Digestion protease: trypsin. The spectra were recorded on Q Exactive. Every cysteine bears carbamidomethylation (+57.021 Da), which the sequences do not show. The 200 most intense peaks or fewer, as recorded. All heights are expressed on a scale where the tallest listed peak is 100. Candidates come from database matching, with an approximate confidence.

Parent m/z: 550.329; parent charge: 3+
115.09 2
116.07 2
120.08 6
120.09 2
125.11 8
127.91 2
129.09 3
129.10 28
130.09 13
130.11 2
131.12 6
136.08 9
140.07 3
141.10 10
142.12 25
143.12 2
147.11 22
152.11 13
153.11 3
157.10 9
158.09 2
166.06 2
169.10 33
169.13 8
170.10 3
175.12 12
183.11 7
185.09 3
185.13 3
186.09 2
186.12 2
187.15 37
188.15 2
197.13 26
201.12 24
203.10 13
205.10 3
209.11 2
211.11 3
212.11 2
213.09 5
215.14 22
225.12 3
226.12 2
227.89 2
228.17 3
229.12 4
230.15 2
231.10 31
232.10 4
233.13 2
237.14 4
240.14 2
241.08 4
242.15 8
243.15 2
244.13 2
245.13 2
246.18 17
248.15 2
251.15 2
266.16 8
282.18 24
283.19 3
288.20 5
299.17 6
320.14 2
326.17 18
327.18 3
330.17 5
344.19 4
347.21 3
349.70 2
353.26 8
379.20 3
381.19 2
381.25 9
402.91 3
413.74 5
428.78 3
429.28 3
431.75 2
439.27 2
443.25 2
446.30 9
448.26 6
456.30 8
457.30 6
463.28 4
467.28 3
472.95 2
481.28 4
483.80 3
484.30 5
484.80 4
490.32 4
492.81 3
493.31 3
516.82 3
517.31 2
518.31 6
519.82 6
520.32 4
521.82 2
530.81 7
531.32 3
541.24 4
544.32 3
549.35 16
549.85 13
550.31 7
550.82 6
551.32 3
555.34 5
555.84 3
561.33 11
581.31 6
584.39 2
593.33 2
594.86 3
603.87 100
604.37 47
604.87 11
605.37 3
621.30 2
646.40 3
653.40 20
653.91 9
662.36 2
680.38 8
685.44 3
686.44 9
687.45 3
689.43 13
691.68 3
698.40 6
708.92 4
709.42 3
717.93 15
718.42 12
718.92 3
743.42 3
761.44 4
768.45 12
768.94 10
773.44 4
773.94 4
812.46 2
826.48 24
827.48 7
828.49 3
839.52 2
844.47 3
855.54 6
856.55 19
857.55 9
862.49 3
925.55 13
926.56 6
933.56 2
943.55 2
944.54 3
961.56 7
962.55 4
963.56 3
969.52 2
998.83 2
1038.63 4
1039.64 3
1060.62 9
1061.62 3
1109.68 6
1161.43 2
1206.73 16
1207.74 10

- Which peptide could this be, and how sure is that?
  LTEVPALVHKDTVVK (prob. 99%)

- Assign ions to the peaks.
  147.11 y1; 246.18 y2; 446.30 y4; 561.33 y5; 689.43 y6; 826.48 y7; 413.74 y7^2; 925.55 y8; 463.28 y8^2; 1038.63 y9; 519.82 y9^2; 1109.68 y10; 555.34 y10^2; 1206.73 y11; 603.87 y11^2; 653.40 y12^2; 717.93 y13^2; 768.45 y14^2; 215.14 b2; 344.19 b3; 443.25 b4; 129.10 y1-18; 130.09 y1-17; 228.17 y2-18; 594.86 y11-18^2; 708.92 y13-18^2; 197.13 b2-18; 326.17 b3-18; 593.33 b6-18; 743.42 b14-17^2; 187.15 a2; 544.32 precursor-18^3; 141.10 int. PA-28; 169.10 int. PA; 183.11 int. TV-18; 185.13 int. AL; 201.12 int. TV; 203.10 int. TE-28; 211.11 int. EV-18; 213.09 int. TE-18; 229.12 int. EV; 231.10 int. TE; 237.14 int. VH; 244.13 int. KD; 266.16 int. HK; 282.18 int. PAL; 330.17 int. TEV; 381.19 int. HKD; 381.25 int. VPAL; 518.31 int. PALVH; 130.11 y1-18+i; 170.10 int. PA+i; 188.15 a2+i; 232.10 int. TE+i; 283.19 int. PAL+i; 327.18 b3-18+i; 520.32 y9^2+i; 555.84 y10^2+i; 604.37 y11^2+i; 604.87 y11^2+2i; 605.37 y11^2+3i; 653.91 y12^2+i; 709.42 y13-18^2+i; 768.94 y14^2+i; 827.48 y7+i; 828.49 y7+2i; 926.56 y8+i; 1039.64 y9+i; 1207.74 y11+i

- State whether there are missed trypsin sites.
  1: after K10.

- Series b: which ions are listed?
  b2, b3 and b4.

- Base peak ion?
  Identity of m/z 603.87: y11^2 - the last 11 residues (PALVHKDTVVK), charge 2+.

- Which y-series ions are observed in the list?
  y1, y2, y4, y5, y6, y7, y8, y9, y10, y11, y12, y13 and y14.